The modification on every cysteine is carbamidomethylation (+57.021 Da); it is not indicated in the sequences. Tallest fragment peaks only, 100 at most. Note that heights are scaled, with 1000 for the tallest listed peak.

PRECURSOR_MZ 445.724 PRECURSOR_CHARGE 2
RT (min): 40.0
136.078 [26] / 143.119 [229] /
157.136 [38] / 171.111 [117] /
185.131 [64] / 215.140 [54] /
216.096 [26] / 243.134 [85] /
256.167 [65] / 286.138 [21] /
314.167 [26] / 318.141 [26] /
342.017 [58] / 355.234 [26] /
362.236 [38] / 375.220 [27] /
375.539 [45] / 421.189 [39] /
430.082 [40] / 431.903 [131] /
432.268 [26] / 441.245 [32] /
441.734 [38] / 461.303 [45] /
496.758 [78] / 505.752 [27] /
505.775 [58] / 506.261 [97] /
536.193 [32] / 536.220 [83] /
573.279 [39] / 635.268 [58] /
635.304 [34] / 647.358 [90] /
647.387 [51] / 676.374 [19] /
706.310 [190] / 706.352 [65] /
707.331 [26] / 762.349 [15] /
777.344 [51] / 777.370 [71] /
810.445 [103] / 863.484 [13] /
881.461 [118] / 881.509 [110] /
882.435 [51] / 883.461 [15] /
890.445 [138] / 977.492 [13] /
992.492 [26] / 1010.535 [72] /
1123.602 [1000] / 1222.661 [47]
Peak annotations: 421.189 = y3+, 536.220 = y4+, 318.141 = y5++, 706.310 = y6+, 777.344 = y7+, 185.131 = b2+, 256.167 = b3+, 355.234 = b4+, 157.136 = a2+, 890.445 = precursor+
Leading candidate: LAAVDMDR (high)
Formula: C36H63N11O13S
Intensity explained: 18%
Backbone bonds with an ion: 5 of 7
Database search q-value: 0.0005
Protein match: RING-type E3 ubiquitin transferase (D915_010056, A0A4E0RCY0)
Residues: 208-215
Neutral mass: 889.433 Da
Residues the ladder does not order: M6-R8

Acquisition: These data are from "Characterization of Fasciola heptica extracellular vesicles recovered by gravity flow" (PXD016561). The sample was sourced from Fasciola hepatica. Recorded for this sample: material: extracellular vesicles from excretory-secretory products; time: adult stage, 5 h culture; extract: gravity flow dialysis isolation. Proteins were subjected to digestion with trypsin.